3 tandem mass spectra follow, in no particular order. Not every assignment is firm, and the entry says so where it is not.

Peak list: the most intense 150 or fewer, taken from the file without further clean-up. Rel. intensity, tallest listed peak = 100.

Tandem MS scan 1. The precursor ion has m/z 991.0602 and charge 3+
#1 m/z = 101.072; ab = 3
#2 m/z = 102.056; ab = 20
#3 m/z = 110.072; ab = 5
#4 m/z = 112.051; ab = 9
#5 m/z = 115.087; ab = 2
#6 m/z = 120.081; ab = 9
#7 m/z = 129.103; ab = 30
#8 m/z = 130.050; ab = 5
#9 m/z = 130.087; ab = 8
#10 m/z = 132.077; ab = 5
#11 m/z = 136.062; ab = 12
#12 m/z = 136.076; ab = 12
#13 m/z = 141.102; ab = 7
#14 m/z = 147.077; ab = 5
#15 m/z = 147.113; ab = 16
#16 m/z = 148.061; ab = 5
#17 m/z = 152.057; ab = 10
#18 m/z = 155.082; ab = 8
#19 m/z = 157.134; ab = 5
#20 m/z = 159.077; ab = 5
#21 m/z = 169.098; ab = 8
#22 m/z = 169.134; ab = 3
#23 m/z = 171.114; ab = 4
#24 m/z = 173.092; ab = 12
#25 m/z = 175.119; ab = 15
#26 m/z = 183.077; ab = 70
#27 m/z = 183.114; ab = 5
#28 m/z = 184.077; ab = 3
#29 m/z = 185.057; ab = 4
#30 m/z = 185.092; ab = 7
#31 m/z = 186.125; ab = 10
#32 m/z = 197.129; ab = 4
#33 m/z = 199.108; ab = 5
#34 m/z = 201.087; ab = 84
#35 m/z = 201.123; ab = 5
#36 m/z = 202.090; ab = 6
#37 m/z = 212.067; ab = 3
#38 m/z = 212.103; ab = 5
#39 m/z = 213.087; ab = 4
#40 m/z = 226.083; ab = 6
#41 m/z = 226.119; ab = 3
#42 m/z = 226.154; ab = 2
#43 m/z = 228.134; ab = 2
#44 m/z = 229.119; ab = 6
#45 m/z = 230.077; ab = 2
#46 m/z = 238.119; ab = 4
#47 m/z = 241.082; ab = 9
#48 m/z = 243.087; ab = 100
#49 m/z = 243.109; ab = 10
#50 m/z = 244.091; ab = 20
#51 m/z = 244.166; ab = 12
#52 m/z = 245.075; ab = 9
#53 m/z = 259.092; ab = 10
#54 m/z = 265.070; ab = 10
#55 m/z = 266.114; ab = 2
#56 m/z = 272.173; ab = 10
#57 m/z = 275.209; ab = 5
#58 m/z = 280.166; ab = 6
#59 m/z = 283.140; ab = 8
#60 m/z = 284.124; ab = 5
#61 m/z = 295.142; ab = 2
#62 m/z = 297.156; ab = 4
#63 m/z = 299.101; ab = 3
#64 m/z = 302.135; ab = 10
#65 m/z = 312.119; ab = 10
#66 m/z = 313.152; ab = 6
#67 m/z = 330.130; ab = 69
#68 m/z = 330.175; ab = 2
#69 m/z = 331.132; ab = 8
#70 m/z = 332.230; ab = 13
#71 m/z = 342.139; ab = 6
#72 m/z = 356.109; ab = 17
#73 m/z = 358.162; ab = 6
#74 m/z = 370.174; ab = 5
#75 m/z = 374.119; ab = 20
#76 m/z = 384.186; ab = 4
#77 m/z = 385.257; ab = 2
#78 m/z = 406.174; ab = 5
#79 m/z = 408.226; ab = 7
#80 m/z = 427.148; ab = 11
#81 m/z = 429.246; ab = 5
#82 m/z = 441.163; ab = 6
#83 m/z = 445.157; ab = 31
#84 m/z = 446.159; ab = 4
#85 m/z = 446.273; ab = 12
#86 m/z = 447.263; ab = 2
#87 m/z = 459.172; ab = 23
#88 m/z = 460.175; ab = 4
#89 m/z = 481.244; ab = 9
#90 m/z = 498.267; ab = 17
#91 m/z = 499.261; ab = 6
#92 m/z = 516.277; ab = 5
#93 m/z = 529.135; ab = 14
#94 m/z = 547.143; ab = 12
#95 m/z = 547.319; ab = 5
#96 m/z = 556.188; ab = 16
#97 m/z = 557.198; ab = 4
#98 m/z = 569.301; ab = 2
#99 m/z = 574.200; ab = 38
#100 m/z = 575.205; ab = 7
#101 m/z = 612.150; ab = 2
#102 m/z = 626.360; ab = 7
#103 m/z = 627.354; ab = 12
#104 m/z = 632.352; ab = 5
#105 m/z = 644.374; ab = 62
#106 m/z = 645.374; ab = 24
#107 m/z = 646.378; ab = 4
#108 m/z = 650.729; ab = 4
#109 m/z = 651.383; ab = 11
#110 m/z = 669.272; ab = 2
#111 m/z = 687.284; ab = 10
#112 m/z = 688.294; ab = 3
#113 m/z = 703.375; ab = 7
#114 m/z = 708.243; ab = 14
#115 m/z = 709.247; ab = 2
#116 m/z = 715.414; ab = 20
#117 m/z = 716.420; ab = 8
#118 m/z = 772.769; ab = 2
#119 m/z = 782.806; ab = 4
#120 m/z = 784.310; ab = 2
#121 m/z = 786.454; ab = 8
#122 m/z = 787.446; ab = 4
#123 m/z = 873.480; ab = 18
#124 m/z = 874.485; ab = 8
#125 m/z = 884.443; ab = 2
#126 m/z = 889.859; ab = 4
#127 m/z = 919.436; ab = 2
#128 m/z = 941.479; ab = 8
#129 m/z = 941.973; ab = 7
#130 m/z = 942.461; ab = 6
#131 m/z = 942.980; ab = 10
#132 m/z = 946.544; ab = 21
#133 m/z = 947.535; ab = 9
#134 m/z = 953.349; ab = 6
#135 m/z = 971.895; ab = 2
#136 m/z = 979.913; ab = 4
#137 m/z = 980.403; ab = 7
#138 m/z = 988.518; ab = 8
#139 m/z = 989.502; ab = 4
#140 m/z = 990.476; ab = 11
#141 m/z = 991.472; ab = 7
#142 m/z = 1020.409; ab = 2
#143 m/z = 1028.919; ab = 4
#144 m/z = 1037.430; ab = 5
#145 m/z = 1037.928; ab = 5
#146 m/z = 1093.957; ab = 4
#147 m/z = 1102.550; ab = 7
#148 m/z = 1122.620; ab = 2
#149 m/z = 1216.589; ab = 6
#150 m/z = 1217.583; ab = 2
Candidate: S[Phospho]AEEDLIDYS[Phospho]DDELNNDSAAPTNGKK
Confidence: less likely, 35%
Could also be: S[Phospho]AEEDLIDY[Phospho]SDDELNNDSAAPTNGKK, less likely, 30%; SAEEDLIDY[Phospho]S[Phospho]DDELNNDSAAPTNGKK, less likely, 30%
Taxon: Neurospora crassa
Fragment matches for the leading candidate: 147.11 -> y(1)+, 275.21 -> y(2)+, 332.23 -> y(3)+, 446.27 -> y(4)+, 547.32 -> y(5)+, 644.37 -> y(6)+, 715.41 -> y(7)+, 786.45 -> y(8)+, 873.48 -> y(9)+, 988.52 -> y(10)+, 1102.55 -> y(11)+, 1216.59 -> y(12)+, 612.15 -> b(5)+, 953.35 -> b(8)+, 129.10 -> y(1)-H2O+, 130.09 -> y(1)-NH3+, 429.25 -> y(4)-NH3+, 626.36 -> y(6)-H2O+, 627.35 -> y(6)-NH3+, 102.06 -> Imm-E, 136.08 -> Imm-Y, 645.37 -> y(6)+ M+1, 646.38 -> y(6)+ M+2, 716.42 -> y(7)+ M+1, 874.49 -> y(9)+ M+1, 1217.58 -> y(12)+ M+1

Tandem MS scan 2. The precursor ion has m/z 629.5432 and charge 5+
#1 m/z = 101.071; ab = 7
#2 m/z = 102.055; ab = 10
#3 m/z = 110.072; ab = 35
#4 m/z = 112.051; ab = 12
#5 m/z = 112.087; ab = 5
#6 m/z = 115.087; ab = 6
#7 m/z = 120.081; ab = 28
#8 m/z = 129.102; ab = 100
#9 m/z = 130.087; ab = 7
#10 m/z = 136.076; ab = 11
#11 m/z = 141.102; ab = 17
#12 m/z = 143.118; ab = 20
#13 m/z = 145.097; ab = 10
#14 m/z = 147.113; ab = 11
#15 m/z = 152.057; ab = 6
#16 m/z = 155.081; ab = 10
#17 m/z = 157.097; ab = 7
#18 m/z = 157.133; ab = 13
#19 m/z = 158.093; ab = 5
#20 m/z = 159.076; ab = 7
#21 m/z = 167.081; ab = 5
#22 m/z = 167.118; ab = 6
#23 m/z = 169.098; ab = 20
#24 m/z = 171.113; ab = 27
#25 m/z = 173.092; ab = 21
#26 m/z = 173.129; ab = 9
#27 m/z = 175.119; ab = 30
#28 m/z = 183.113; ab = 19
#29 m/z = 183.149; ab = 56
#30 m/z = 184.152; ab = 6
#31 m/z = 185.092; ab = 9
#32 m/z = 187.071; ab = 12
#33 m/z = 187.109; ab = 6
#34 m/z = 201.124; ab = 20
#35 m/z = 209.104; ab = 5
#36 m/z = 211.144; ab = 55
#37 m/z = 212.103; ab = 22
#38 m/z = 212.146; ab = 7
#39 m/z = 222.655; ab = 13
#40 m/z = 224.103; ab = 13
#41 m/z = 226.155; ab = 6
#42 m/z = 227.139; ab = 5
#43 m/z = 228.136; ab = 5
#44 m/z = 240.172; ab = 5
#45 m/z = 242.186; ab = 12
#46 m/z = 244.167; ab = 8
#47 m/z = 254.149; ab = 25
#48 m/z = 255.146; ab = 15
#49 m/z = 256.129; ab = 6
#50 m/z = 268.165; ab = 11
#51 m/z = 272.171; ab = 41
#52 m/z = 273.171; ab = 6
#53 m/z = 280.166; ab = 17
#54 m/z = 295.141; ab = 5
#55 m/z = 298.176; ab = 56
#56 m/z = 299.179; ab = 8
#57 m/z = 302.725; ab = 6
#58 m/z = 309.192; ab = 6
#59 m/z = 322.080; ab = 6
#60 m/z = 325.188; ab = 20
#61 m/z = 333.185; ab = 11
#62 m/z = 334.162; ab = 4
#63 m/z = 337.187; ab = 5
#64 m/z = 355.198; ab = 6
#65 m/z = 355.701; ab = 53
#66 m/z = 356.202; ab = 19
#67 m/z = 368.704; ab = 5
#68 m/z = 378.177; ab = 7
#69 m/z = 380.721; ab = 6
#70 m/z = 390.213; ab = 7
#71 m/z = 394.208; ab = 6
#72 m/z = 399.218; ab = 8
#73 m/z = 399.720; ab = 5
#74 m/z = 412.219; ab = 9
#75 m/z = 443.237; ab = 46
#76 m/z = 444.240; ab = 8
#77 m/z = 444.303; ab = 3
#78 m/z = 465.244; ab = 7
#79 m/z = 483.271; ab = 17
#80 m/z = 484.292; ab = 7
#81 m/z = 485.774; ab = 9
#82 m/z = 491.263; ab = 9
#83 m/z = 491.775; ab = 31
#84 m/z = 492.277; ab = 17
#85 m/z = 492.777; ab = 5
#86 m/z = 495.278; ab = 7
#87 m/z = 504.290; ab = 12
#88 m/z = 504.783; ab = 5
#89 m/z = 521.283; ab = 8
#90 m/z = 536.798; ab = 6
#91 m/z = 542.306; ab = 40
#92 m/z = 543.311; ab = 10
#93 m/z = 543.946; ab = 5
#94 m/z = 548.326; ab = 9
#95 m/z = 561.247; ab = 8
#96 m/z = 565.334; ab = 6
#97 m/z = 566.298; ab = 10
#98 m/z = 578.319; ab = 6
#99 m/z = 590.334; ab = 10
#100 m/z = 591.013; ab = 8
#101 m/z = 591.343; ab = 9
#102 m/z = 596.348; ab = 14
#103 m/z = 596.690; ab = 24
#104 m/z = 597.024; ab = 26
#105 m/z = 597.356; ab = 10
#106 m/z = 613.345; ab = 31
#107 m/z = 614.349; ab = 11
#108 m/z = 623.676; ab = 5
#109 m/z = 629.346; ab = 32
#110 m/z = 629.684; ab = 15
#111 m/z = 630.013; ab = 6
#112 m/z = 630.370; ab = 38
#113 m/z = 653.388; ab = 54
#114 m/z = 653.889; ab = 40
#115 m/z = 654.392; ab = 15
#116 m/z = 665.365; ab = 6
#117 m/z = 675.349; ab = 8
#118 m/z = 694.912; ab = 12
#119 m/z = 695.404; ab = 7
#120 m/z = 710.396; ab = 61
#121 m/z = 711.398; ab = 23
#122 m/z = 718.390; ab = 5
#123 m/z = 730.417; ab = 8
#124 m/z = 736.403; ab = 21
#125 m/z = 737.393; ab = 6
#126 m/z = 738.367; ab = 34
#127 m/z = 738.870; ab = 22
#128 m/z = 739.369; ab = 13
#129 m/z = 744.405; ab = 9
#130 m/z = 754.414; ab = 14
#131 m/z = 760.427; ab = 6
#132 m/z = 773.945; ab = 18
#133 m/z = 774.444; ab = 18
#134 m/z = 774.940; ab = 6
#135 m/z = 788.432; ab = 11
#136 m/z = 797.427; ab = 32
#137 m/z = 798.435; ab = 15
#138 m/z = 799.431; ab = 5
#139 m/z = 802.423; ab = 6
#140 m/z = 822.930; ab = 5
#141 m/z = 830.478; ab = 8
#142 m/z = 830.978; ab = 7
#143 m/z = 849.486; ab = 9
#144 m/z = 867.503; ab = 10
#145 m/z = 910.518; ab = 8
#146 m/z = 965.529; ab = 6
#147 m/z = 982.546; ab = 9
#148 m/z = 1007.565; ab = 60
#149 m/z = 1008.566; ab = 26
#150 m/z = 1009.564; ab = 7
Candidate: VATPNISALPLS[Phospho]PGSPGIVTAIPLSPAVGNPR
Confidence: about even, 50%
Could also be: VATPNISALPLSPGS[Phospho]PGIVTAIPLSPAVGNPR, less likely, 30%; VATPNISALPLSPGSPGIVT[Phospho]AIPLSPAVGNPR, less likely, 5%
Taxon: Neurospora crassa
Fragment matches for the leading candidate: 175.12 -> y(1)+, 272.17 -> y(2)+, 443.24 -> y(4)+, 542.31 -> y(5)+, 613.35 -> y(6)+, 710.40 -> y(7)+, 355.70 -> y(7)++, 797.43 -> y(8)+, 399.22 -> y(8)++, 910.52 -> y(9)+, 1007.57 -> y(10)+, 504.29 -> y(10)++, 171.11 -> b(2)+, 596.35 -> b(6)+, 754.41 -> b(8)+, 867.50 -> b(9)+, 158.09 -> y(1)-NH3+, 255.15 -> y(2)-NH3+, 390.21 -> y(8)-H2O++, 495.28 -> y(10)-H2O++, 254.15 -> b(3)-H2O+, 465.24 -> b(5)-H2O+, 665.37 -> b(7)-H2O+, 736.40 -> b(8)-H2O+, 737.39 -> b(8)-NH3+, 849.49 -> b(9)-H2O+, 143.12 -> a(2)+, 244.17 -> a(3)+, 228.14 -> internal AVG, 256.13 -> internal SPA, 268.17 -> internal PGI, 280.17 -> internal PLS-H2O, 298.18 -> internal PLS, 322.08 -> internal S[Phospho]PG, 325.19 -> internal PNI, 355.20 -> internal SPGI, 412.22 -> internal PNIS, 565.33 -> internal PLSPAV, 112.09 -> Imm-R-NH3, 299.18 -> internal PLS M+1, 356.20 -> y(7)++ M+1, 399.72 -> y(8)++ M+1, 444.24 -> y(4)+ M+1, 543.31 -> y(5)+ M+1, 597.36 -> b(6)+ M+1, 614.35 -> y(6)+ M+1, 711.40 -> y(7)+ M+1, 798.44 -> y(8)+ M+1, 799.43 -> y(8)+ M+2, 1008.57 -> y(10)+ M+1, 1009.56 -> y(10)+ M+2

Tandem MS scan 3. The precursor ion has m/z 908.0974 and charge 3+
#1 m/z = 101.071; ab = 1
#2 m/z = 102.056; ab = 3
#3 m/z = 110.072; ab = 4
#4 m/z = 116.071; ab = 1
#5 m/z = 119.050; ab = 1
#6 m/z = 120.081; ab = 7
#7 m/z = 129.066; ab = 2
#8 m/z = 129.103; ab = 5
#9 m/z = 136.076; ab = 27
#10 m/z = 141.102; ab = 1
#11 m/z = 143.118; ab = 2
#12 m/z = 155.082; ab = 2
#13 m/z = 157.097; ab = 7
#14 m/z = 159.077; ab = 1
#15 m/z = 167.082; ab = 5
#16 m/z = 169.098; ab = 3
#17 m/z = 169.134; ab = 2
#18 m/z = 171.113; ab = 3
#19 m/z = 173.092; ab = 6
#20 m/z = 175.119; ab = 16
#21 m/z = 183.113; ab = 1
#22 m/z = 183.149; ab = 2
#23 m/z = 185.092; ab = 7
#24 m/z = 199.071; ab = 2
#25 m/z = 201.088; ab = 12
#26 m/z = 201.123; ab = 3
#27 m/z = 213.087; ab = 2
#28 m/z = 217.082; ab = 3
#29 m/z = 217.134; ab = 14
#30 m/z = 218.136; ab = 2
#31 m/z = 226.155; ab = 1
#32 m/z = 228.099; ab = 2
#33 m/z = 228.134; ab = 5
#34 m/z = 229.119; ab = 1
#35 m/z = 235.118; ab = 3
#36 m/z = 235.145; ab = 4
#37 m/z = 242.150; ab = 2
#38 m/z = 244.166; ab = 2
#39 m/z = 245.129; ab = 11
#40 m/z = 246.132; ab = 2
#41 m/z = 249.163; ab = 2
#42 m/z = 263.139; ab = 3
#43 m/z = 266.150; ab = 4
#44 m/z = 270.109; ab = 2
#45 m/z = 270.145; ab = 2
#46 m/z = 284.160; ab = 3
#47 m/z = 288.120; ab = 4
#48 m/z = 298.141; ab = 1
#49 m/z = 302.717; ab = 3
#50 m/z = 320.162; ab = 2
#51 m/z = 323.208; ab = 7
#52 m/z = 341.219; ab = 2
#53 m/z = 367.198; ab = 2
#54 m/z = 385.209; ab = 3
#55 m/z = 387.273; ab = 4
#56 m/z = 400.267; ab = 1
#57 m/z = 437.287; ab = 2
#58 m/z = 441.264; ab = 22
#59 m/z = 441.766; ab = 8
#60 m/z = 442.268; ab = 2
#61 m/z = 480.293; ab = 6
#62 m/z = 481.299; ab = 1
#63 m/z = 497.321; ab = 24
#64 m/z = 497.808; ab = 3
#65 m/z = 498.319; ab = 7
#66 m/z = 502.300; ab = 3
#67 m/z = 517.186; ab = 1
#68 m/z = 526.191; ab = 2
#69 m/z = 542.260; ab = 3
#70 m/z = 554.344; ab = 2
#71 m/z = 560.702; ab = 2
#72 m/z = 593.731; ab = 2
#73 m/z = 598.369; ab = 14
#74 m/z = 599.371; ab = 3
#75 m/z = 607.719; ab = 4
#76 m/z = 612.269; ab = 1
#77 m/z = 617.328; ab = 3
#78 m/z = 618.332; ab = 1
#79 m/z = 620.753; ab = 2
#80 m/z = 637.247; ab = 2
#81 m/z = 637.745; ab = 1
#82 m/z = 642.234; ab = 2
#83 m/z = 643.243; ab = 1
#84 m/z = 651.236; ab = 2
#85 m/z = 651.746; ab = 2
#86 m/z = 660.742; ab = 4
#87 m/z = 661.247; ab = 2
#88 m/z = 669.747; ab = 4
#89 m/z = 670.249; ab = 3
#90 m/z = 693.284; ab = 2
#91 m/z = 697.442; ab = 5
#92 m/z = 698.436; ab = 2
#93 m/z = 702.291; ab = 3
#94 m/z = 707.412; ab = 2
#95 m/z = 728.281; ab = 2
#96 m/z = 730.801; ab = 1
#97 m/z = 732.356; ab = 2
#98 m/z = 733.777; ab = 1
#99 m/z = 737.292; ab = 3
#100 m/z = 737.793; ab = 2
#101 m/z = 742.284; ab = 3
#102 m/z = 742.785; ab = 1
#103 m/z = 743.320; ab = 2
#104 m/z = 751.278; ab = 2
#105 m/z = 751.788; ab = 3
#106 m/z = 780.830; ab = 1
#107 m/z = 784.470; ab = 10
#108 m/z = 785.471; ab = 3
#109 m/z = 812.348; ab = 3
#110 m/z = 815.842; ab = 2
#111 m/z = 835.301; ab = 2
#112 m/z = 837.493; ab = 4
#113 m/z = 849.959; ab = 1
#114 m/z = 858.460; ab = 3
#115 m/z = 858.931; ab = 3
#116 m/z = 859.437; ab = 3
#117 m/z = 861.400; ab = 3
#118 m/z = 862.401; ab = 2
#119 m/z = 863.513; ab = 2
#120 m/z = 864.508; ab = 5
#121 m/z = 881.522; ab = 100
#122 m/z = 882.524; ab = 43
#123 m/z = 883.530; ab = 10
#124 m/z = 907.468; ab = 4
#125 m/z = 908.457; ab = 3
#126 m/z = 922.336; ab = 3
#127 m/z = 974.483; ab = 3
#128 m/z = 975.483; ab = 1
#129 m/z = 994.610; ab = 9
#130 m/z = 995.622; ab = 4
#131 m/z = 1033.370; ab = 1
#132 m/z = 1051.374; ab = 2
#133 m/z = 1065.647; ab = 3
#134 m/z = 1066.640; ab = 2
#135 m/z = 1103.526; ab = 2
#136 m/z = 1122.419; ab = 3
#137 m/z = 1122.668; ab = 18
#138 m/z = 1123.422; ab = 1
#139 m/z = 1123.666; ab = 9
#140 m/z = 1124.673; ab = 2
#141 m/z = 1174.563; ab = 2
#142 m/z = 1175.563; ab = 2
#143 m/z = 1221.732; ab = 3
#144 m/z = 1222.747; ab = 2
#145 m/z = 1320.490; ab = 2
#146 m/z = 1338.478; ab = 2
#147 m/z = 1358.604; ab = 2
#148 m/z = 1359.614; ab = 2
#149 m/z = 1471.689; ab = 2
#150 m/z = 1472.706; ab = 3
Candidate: AESPSDRS[Phospho]PDSEYVGALPSVTPPKR
Confidence: about even, 60%
Could also be: AESPS[Phospho]DRSPDSEYVGALPSVTPPKR, less likely, 25%; AES[Phospho]PSDRSPDSEYVGALPSVTPPKR, less likely, 15%
Taxon: Neurospora crassa
Fragment matches for the leading candidate: 175.12 -> y(1)+, 400.27 -> y(3)+, 497.32 -> y(4)+, 249.16 -> y(4)++, 598.37 -> y(5)+, 697.44 -> y(6)+, 784.47 -> y(7)+, 881.52 -> y(8)+, 441.26 -> y(8)++, 994.61 -> y(9)+, 497.81 -> y(9)++, 1065.65 -> y(10)+, 1122.67 -> y(11)+, 1221.73 -> y(12)+, 858.46 -> y(16)++, 201.09 -> b(2)+, 288.12 -> b(3)+, 1122.42 -> b(10)+, 1338.48 -> b(12)+, 669.75 -> b(12)++, 751.28 -> b(13)++, 480.29 -> y(4)-NH3+, 863.51 -> y(8)-H2O+, 864.51 -> y(8)-NH3+, 270.11 -> b(3)-H2O+, 812.35 -> b(8)-H3PO4+, 1320.49 -> b(12)-H2O+, 620.75 -> b(12)-H3PO4++, 660.74 -> b(12)-H2O++, 702.29 -> b(13)-H3PO4++, 742.28 -> b(13)-H2O++, 815.84 -> b(16)-H3PO4++, 173.09 -> a(2)+, 101.07 -> internal GA-CO, 129.07 -> internal GA, 129.10 -> internal VG-CO, 157.10 -> internal VG, 167.08 -> internal SP-H2O, 183.11 -> internal VT-H2O, 185.09 -> internal SP, 199.07 -> internal ES-H2O, 201.12 -> internal VT, 213.09 -> internal PD, 217.08 -> internal ES, 226.16 -> internal PK, 228.13 -> internal VGA, 235.15 -> internal YV-CO, 242.15 -> internal GAL, 263.14 -> internal YV, 266.15 -> internal PSV-H2O, 284.16 -> internal PSV, 320.16 -> internal YVG, 323.21 -> internal PPK, 341.22 -> internal VGAL, 385.21 -> internal PSVT, 102.06 -> Imm-E, 136.08 -> Imm-Y, 441.77 -> y(8)++ M+1, 442.27 -> y(8)++ M+2, 481.30 -> y(4)-NH3+ M+1, 599.37 -> y(5)+ M+1, 661.25 -> b(12)-H2O++ M+1, 670.25 -> b(12)++ M+1, 742.79 -> b(13)-H2O++ M+1, 785.47 -> y(7)+ M+1, 882.52 -> y(8)+ M+1, 883.53 -> y(8)+ M+2, 995.62 -> y(9)+ M+1, 1123.42 -> b(10)+ M+1, 1123.67 -> y(11)+ M+1, 1124.67 -> y(11)+ M+2

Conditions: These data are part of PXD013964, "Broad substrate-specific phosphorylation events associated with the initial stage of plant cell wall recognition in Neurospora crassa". Source species: Neurospora crassa. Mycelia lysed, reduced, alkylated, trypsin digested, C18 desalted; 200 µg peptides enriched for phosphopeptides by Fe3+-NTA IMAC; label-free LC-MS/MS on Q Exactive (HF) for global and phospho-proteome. enzyme=trypsin.